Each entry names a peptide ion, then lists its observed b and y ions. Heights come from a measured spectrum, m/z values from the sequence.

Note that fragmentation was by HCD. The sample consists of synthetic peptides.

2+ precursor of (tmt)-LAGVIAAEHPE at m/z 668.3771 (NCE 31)
245.113; 1000 <y2> / 343.254; 90 <b1> / 382.172; 220 <y3> / 414.291; 60 <b2> / 471.313; 30 <b3> / 511.215; 30 <y4> /
546.324; 910 <b9++> / 570.381; 160 <b4> / 582.252; 20 <y5> / 594.851; 60 <b10++> / 653.289; 30 <y6> / 683.465; 200 <b5> /
754.502; 160 <b6> / 825.540; 180 <b7> / 922.463; 10 <y9> / 954.582; 740 <b8> / 993.500; 20 <y10> / 1091.641; 170 <b9>

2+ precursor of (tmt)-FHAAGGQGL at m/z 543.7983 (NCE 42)
132.102; 190 <y1> / 189.123; 130 <y2> / 317.182; 10 <y3> / 328.690; 260 <b4++> / 357.200; 240 <b5++> / 377.239; 440 <b1> /
385.711; 140 <b6++> / 449.740; 40 <b7++> / 478.251; 20 <b8++> / 514.298; 1000 <b2> / 585.335; 470 <b3> / 656.372; 200 <b4> /
713.393; 160 <b5> / 770.415; 170 <b6> / 898.473; 20 <b7>

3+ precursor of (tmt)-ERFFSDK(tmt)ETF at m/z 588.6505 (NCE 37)
166.086; 200 <y1> / 258.161; 180 <b2++> / 267.134; 110 <y2> / 331.695; 30 <b3++> / 359.213; 70 <b1> / 405.229; 30 <b4++> /
448.745; 40 <b5++> / 506.258; 1000 <b6++> / 515.314; 140 <b2> / 662.382; 80 <b3> / 684.887; 40 <b7++> / 703.369; 90 <y9++> /
749.409; 70 <b8++> / 753.434; 400 <y4> / 799.933; 20 <b9++> / 809.451; 60 <b4> / 868.461; 120 <y5> / 955.493; 190 <y6> /
1011.510; 310 <b6> / 1102.562; 80 <y7> / 1249.630; 50 <y8>

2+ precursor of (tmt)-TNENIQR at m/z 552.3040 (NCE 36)
175.119; 740 <y1> / 303.178; 60 <y2> / 331.218; 130 <b1> / 416.262; 40 <y3> / 445.261; 130 <b2> / 530.305; 450 <y4> /
574.303; 380 <b3> / 659.347; 90 <y5> / 688.346; 1000 <b4> / 801.430; 460 <b5> / 929.489; 350 <b6>

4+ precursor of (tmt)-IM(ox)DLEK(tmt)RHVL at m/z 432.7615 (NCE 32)
132.102; 190 <y1> / 231.170; 120 <y2> / 294.534; 40 <y5+++> / 343.254; 660 <b1> / 368.229; 80 <y3> / 375.243; 240 <y7+++> /
413.585; 40 <y8+++> / 441.298; 250 <y5++> / 454.272; 320 <b7+++> / 490.290; 140 <b2> / 499.959; 710 <b8+++> / 505.819; 1000 <y6++> /
532.981; 160 <b9+++> / 562.361; 270 <y7++> / 602.854; 40 <b6++> / 605.317; 440 <b3> / 619.875; 380 <y8++> / 680.905; 140 <b7++>

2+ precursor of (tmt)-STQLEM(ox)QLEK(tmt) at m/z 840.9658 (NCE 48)
317.202; 760 <b1> / 376.276; 620 <y1> / 418.250; 610 <b2> / 505.318; 230 <y2> / 546.308; 1000 <b3> / 618.402; 130 <y3> /
659.393; 320 <b4> / 746.461; 40 <y4> / 788.435; 300 <b5>

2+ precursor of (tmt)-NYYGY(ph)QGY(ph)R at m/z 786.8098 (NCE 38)
175.119; 1000 <y1> / 344.213; 930 <b1> / 418.149; 180 <y2> / 475.170; 290 <y3> / 507.276; 620 <b2> / 670.340; 530 <b3> /
727.361; 530 <b4> / 846.258; 90 <y5> / 903.280; 330 <y6> / 970.391; 250 <b5> / 1066.343; 270 <y7> / 1098.449; 220 <b6> /
1155.471; 160 <b7> / 1229.406; 280 <y8>

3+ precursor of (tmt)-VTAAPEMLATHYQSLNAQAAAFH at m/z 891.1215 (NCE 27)
156.077; 1000 <y1> / 303.145; 357 <y2> / 329.239; 71 <b1> / 374.182; 143 <y3> / 445.219; 71 <y4> / 516.257; 71 <y5> /
572.361; 214 <b4> / 676.366; 143 <b11++> / 729.350; 143 <y13++> / 757.897; 286 <b12++> / 779.873; 71 <y14++> / 798.456; 143 <b6> /
821.927; 357 <b13++> / 829.395; 71 <y8> / 865.443; 143 <b14++> / 921.985; 143 <b15++> / 929.496; 214 <b7> / 979.006; 286 <b16++> /
1014.525; 143 <b17++> / 1029.511; 143 <y10> / 1078.554; 143 <b18++> / 1113.618; 143 <b9> / 1114.073; 143 <b19++> / 1149.591; 214 <b20++> /
1157.570; 71 <y11> / 1185.110; 286 <b21++> / 1214.665; 143 <b10> / 1258.644; 143 <b22++> / 1320.633; 143 <y12>

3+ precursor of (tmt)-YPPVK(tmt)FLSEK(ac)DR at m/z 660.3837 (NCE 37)
175.119; 440 <y1> / 290.146; 20 <y2> / 393.234; 790 <b1> / 460.251; 100 <y3> / 490.286; 40 <b2> / 522.336; 130 <b5++> /
589.294; 20 <y4> / 595.871; 80 <b6++> / 647.372; 90 <y8++> / 652.413; 120 <b7++> / 676.326; 100 <y5> / 686.407; 30 <b4> /
695.929; 40 <b8++> / 696.906; 40 <y9++> / 745.432; 240 <y10++> / 760.450; 60 <b9++> / 789.410; 60 <y6> / 793.959; 1000 <y11++> /
845.503; 20 <b10++> / 903.016; 80 <b11++> / 936.479; 80 <y7> / 1293.736; 20 <y8> / 1392.805; 10 <y9> / 1489.858; 20 <y10>

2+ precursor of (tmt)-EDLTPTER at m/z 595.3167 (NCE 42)
175.119; 1000 <y1> / 304.162; 60 <y2> / 359.213; 170 <b1> / 405.209; 20 <y3> / 474.240; 810 <b2> / 502.262; 220 <y4> /
587.324; 390 <b3> / 603.310; 50 <y5> / 688.371; 440 <b4> / 716.394; 310 <y6> / 831.421; 90 <y7> / 886.472; 30 <b6> /
1015.515; 50 <b7>

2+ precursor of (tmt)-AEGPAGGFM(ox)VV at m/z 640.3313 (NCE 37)
118.086; 10 <y1> / 217.155; 90 <y2> / 301.207; 50 <b1> / 364.190; 20 <y3> / 430.250; 80 <b2> / 487.271; 110 <b3> /
584.324; 20 <b4> / 655.361; 190 <b5> / 712.383; 140 <b6> / 769.404; 1000 <b7> / 916.473; 460 <b8> / 1063.508; 80 <b9>

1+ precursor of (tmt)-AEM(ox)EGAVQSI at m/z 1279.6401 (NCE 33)
132.102; 19 <y1> / 301.207; 396 <b1> / 347.193; 76 <y3> / 430.250; 906 <b2> / 577.285; 208 <b3> / 706.328; 340 <b4> /
763.349; 283 <b5> / 834.386; 1000 <b6> / 933.455; 736 <b7> / 1061.513; 434 <b8> / 1148.546; 132 <b9>